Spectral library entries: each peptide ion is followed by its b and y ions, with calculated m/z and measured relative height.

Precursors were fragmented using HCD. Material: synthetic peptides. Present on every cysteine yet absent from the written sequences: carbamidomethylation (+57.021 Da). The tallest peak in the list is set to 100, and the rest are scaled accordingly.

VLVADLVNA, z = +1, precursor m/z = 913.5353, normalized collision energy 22
BEGIN PEAKS
204.10(2) y2
213.16(3) b2
303.17(2) y3
312.23(4) b3
383.27(4) b4
416.25(3) y4
498.29(31) b5
531.28(6) y5
602.31(9) y6
611.38(100) b6
701.38(6) y7
710.44(91) b7
824.49(19) b8
END PEAKS

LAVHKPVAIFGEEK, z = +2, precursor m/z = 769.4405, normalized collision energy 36
BEGIN PEAKS
147.11(12) y1
185.13(27) b2
276.16(21) y2
284.20(5) b3
405.20(4) y3
408.76(2) b8^2+
421.26(31) b4
462.22(31) y4
549.35(22) b5
559.32(3) y10^2+
609.29(48) y5
627.85(4) y11^2+
646.40(5) b6
677.38(2) y12^2+
722.37(17) y6
745.47(3) b7
793.41(20) y7
816.51(5) b8
892.48(7) y8
929.59(5) b9
989.53(100) y9
1076.66(1) b10
1117.63(25) y10
1254.68(7) y11
1262.73(2) b12
END PEAKS

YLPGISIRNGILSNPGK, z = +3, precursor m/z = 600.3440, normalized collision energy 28
BEGIN PEAKS
277.15(11) b2
301.19(8) y3
502.26(2) y5
584.84(2) y11^2+
615.35(4) y6
628.36(12) y12^2+
684.90(7) y13^2+
713.41(20) y14^2+
761.94(100) y15^2+
END PEAKS

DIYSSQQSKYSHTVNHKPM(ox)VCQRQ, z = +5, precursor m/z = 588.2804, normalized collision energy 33
BEGIN PEAKS
147.08(100) y1
216.12(1) y3^2+
229.12(54) b2
303.18(3) y2
392.18(2) b3
431.24(4) y3
467.72(53) y7^2+
505.25(8) y12^3+
531.76(14) y8^2+
550.94(7) y13^3+
579.95(4) y14^3+
591.27(11) y4
600.29(10) y9^2+
634.30(6) y15^3+
657.31(18) y10^2+
677.00(5) y16^3+
690.34(13) y5
706.01(12) y17^3+
706.85(15) y11^2+
748.70(12) y18^3+
757.37(22) y12^2+
791.38(6) y19^3+
820.39(20) y20^3+
837.37(5) y6
849.40(12) y21^3+
869.42(5) y14^2+
934.42(33) y7
950.95(5) y15^2+
1058.51(3) y17^2+
END PEAKS

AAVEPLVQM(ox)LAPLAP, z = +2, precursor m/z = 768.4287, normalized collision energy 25
BEGIN PEAKS
116.07(50) y1
143.08(2) b2
187.11(38) y2
242.15(11) b3
371.19(24) b4
397.24(44) y4
581.33(8) b6
680.40(22) b7
808.46(5) b8
856.46(3) y8
955.49(9) b9
1068.58(17) b10
1139.61(100) b11
1165.66(7) y11
1349.75(10) b13
1420.79(13) b14
END PEAKS

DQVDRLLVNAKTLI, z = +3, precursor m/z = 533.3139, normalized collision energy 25
BEGIN PEAKS
244.09(47) b2
307.65(3) b5^2+
343.16(4) b3
364.19(9) b6^2+
379.74(4) y7^2+
420.73(8) b7^2+
470.27(3) b8^2+
545.37(3) y5
570.88(3) y10^2+
614.29(5) b5
628.39(33) y11^2+
659.41(19) y6
677.92(100) y12^2+
727.37(16) b6
758.48(16) y7
840.46(15) b7
871.56(1) y8
939.53(7) b8
1053.57(4) b9
END PEAKS

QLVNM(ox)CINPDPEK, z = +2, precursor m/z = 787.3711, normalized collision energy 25
BEGIN PEAKS
147.11(8) y1
242.15(36) b2
341.22(23) b3
373.21(72) y3
455.26(3) b4
488.24(6) y4
560.24(6) y9^2+
585.29(100) y5
602.30(11) b5
617.27(37) y10^2+
666.80(19) y11^2+
699.33(61) y6
723.34(7) y12^2+
812.41(15) y7
875.41(7) b7
972.45(44) y8
989.45(11) b8
1119.48(18) y9
1201.53(12) b10
1233.52(47) y10
1332.59(28) y11
END PEAKS

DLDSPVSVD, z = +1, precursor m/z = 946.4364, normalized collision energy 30
BEGIN PEAKS
229.12(40) b2
320.15(23) y3
344.15(38) b3
431.18(65) b4
516.27(100) y5
528.23(42) b5
627.30(20) b6
714.33(18) b7
END PEAKS